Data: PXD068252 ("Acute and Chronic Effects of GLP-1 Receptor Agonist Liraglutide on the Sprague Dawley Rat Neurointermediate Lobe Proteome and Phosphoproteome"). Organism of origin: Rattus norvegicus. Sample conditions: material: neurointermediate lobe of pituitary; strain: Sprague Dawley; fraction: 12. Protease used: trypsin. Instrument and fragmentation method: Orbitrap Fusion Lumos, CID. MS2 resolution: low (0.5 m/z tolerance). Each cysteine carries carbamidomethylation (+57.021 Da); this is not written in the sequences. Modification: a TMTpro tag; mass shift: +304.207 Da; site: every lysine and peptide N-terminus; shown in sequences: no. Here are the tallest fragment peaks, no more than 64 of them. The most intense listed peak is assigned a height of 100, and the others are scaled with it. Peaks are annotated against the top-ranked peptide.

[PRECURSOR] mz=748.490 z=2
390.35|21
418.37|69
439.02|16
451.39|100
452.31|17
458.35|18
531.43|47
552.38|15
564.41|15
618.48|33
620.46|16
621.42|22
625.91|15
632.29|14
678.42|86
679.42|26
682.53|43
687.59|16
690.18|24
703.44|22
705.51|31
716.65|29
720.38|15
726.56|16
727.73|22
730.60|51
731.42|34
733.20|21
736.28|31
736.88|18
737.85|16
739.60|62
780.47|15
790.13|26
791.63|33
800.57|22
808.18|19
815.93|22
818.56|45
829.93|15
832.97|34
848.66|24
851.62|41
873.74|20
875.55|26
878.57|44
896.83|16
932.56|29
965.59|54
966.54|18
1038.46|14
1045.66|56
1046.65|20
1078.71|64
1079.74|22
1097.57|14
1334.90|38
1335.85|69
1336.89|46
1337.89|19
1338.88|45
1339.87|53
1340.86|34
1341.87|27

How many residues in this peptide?
Residue count: 9.

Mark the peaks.
y1 (451.39), y4 (678.42), b1 (418.37), y8 (1078.71), precursor-H2O²⁺ (739.60), b8 (1045.66), y7 (965.59), b2 (531.43), b5 (818.56), y6 (878.57), y5 (791.63), b3 (618.48), b4 (705.51), b7 (932.56), b6 (875.55), y4+i (679.42), b5-H2O (800.57), y8+i (1079.74), y3 (621.42), a1 (390.35), b8+i (1046.65), y7+i (966.54), y1+i (452.31), y2 (564.41)

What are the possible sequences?
1. LLSSLGGIK (confidence 99%)

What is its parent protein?
Stalled ribosome sensor GCN1 (Gcn1, F1LRI5), residues 591 to 599.

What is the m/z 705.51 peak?
The peak at m/z 705.51 is b4: the first 4 residues (LLSS), charge 1+.

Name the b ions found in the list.
b1, b2, b3, b4, b5, b6, b7 and b8.